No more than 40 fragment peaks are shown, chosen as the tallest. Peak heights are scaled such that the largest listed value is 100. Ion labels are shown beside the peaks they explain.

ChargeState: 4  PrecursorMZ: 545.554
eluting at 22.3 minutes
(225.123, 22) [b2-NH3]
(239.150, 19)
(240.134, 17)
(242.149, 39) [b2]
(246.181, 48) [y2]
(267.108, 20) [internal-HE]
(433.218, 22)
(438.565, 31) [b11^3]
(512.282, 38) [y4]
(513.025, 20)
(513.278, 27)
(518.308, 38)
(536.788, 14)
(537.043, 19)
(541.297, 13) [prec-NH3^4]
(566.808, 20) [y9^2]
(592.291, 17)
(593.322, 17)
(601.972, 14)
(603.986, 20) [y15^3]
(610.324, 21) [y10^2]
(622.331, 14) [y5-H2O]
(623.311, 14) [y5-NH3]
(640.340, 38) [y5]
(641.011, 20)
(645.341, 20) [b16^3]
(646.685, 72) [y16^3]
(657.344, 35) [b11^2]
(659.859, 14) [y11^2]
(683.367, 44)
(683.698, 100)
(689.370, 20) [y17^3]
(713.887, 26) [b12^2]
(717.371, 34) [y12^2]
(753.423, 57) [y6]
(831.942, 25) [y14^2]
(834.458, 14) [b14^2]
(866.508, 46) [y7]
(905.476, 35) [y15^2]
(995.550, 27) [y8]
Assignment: IQKFTKDVSHEIIQHEVK
Confidence: 99%
PTMs: none | Chemical formula: C98H159N27O29 | From protein: E3 ubiquitin-protein ligase RBBP6 (RBBP6, Q7Z6E9) | Order not fixed by the main ion series: T5-K6, H15-E16, V17-K18

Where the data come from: The analysed material came from Homo sapiens. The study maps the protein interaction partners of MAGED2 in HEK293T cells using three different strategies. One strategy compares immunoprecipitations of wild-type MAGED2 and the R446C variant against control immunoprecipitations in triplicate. Conditions of this sample: strain: HEK293T; material: cells. Peptides were generated by digestion with trypsin. Fragmentation type: HCD.